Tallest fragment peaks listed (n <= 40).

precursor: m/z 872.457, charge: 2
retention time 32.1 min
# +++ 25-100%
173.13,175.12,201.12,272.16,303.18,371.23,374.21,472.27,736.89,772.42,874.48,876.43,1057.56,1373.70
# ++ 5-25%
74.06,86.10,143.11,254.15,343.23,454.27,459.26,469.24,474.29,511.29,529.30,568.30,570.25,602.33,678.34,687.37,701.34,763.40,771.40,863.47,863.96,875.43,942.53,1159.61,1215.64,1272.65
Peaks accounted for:
175.12: y1
303.18: y2
374.21: y3
602.33: y5
772.42: y7
942.53: y9
1057.56: y10
1215.64: y12
1272.65: y13
1373.70: y14
736.89: y15++
201.12: b2
272.16: b3
371.23: b4
472.27: b5
529.30: b6
687.37: b8
678.34: y14-H2O++
763.40: y16-H2O++
254.15: b3-H2O
454.27: b5-H2O
511.29: b6-H2O
568.30: b7-H2O
74.06: a1
173.13: a2
343.23: a4
863.47: prec-H2O++
863.96: prec-NH3++
86.10: L/I immonium
Peptide: TVAVTGGTN[Deamidated]GIGLEVAQR
P(correct): 99%
Next best: none
Formula: C73H126N22O27 | Intensity explained: 81% | Bonds covered: 12 of 17 | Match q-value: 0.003 | Source protein: SDR family oxidoreductase (HU747_04175, A0ABR6V385) | Neutral mass: 1742.899 Da | Residues the ladder does not order: T1-V2, G7-T8, G10-I11, G12-L13, E14-V15

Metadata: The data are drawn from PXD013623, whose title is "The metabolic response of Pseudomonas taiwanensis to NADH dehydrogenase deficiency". The origin of the sample is Pseudomonas taiwanensis. The study tests whether the three respiratory-chain NADH dehydrogenases of the obligate aerobe Pseudomonas taiwanensis are essential, and how knocking out their genes affects physiology and metabolism. Proteomes of wild type and knockout strains were sampled at early, mid and late exponential growth. The sample: strain: VLB120; material: cells. Proteins were cut into peptides with trypsin. Recorded on 6550 iFunnel Q-TOF LC/MS.